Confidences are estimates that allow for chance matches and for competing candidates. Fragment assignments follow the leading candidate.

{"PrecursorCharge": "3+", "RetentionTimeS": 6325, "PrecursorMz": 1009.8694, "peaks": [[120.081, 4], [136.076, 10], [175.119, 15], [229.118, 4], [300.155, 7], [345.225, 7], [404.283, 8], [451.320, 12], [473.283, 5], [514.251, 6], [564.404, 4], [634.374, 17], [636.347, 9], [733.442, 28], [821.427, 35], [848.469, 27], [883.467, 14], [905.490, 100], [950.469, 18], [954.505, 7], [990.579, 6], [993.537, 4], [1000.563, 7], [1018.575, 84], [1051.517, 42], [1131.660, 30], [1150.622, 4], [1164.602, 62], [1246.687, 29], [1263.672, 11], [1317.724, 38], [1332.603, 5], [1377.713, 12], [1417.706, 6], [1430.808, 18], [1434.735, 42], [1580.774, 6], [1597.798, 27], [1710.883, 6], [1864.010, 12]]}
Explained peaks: 175.119 y1 +R; 345.225 y3 +AV; 473.283 y4 +Q; 636.347 y5 +Y; 821.427 y7 +GQ; 950.469 y8 +E; 1051.517 y9 +T; 1164.602 y10 +L; 1263.672 y11 +V; 1377.713 y12 +N; 1434.735 y13 +G; 1597.798 y14 +Y; 1710.883 y15 +L; 404.283 b1 +[TMTpro]-V; 634.374 b3 +TE; 733.442 b4 +V; 848.469 b5 +D; 905.490 b6 +G; 1018.575 b7 +L; 1131.660 b8 +L; 1246.687 b9 +D; 1317.724 b10 +A; 1430.808 b11 +L; 1864.010 b15; 1417.706 y13-NH3; 1580.774 y14-NH3; 1000.563 b7-H2O; 990.579 a7; 229.118 internal EV; 300.155 internal LDA; 136.076 immonium Y
Plausible peptides:
1. [TMTpro]-VTEVDGLLDALYGNVLTEGQYQAVR: 99%
Calculated monoisotopic mass: 3026.5885 Da; Mass error: -0.7 ppm; Explained intensity: 92%; Backbone bonds with an ion: 21 of 24; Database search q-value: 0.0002; Protein's organism: Rattus norvegicus

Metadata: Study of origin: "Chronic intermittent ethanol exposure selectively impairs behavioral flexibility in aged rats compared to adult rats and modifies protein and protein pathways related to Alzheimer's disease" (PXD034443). Sample origin: Rattus norvegicus. Experimental condition: material: hippocampus; time: aged (70 weeks old at start); tmt mix: ethanol gavage and water gavage rats; fraction: 4. The sample was digested using trypsin. Source instrument: Q Exactive HF.